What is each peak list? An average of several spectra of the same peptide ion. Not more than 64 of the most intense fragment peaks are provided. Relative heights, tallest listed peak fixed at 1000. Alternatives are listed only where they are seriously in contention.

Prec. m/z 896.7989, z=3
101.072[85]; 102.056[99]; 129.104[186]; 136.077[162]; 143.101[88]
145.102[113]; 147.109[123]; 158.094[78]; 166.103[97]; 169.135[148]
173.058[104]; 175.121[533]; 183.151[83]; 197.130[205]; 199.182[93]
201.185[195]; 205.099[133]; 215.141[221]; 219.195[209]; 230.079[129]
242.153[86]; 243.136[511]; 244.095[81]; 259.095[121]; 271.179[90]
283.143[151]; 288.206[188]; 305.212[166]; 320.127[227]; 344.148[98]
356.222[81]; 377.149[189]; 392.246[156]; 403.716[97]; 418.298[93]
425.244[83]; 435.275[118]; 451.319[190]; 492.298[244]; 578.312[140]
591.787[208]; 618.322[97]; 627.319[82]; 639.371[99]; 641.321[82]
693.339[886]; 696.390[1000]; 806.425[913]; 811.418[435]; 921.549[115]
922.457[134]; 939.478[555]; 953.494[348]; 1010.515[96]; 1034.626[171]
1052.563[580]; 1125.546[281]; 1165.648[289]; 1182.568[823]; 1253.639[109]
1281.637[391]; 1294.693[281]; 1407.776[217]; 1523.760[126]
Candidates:
1) [+304.2054]-SGEDIFGDGVLEILQDGFGFLR | 99%
Modifications: an iTRAQ 8-plex tag on the N-terminus
Molecular formula: C115[13C]7H186N29[15N]O38
Theoretical neutral mass: 2687.3750 Da
Share of listed intensity explained: 77%
Bond coverage: 20 of 21
Protein: Transcription termination factor Rho (rho, P0AG30)
Protein positions: 45-66
Species: Escherichia coli
Peak labels:
* 175.121 = y_1
* 288.206 = y_2
* 435.275 = y_3
* 492.298 = y_4
* 639.371 = y_5
* 696.390 = y_6
* 811.418 = y_7
* 939.478 = y_8
* 1052.563 = y_9
* 1165.648 = y_10
* 1294.693 = y_11
* 1407.776 = y_12
* 392.246 = b_1
* 578.312 = b_3
* 693.339 = b_4
* 806.425 = b_5
* 953.494 = b_6
* 1010.515 = b_7
* 1125.546 = b_8
* 1182.568 = b_9
* 1281.637 = b_10
* 1523.760 = b_12
* 158.094 = y_1-17
* 271.179 = y_2-17
* 922.457 = y_8-17
* 1253.639 = a_10
* 173.058 = GD internal
* 205.099 = FG internal
* 215.141 = LE-28 internal
* 230.079 = GDG internal
* 242.153 = LQ internal
* 243.136 = LE internal
* 244.095 = QD internal
* 320.127 = FGD internal
* 356.222 = LEI internal
* 377.149 = FGDG internal
* 101.072 = imm. Q
* 102.056 = imm. E
* 305.212 = whole tag

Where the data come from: Source species: Escherichia coli. Fragmentation was carried out by HCD.